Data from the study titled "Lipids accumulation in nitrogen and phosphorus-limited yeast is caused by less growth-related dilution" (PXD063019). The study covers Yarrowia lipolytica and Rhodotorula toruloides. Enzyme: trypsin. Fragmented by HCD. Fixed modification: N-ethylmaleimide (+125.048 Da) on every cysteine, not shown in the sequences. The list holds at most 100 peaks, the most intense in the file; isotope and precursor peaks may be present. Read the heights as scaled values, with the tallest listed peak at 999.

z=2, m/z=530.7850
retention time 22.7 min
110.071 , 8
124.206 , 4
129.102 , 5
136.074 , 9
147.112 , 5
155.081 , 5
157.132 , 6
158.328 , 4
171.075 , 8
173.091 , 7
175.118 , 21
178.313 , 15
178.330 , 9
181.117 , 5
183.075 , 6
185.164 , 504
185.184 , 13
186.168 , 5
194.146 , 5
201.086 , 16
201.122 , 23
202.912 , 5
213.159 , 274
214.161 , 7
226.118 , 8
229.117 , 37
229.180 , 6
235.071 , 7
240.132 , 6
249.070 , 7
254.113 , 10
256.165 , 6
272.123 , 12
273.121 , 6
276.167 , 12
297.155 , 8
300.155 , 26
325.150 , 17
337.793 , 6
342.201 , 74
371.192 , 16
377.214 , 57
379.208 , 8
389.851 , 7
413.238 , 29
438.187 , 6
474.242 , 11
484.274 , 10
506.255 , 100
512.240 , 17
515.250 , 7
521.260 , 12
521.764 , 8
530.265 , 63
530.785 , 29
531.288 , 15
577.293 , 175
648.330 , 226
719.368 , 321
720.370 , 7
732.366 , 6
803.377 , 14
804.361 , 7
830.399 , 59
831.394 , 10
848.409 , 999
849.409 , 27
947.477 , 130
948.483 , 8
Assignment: IVEAAAETTR (secure)
Modified residues: none; Monoisotopic mass: 1059.5560 Da; Precursor error: -0.6 ppm; Residues whose order the peaks leave open: none
Peak labels: 175.12 is y1 +R, 276.17 is y2 +T, 377.21 is y3 +T, 506.26 is y4 +E, 577.29 is y5 +A, 648.33 is y6 +A, 719.37 is y7 +A, 848.41 is y8 +E, 947.48 is y9 +V, 474.24 is y9^2, 213.16 is b2 +IV, 342.20 is b3 +E, 413.24 is b4 +A, 484.27 is b5 +A, 830.40 is y8-H2O, 185.16 is a2, 530.79 is parent^2, 173.09 is int(EA-CO), 183.08 is int(EA-H2O), 201.09 is int(EA), 201.12 is int(VE-CO), 229.12 is int(VE), 254.11 is int(EAA-H2O), 272.12 is int(EAA), 300.16 is int(VEA), 371.19 is int(VEAA), 186.17 is a2+i, 214.16 is b2+i, 531.29 is parent^2+i, 720.37 is y7+i, 849.41 is y8+i, 948.48 is y9+i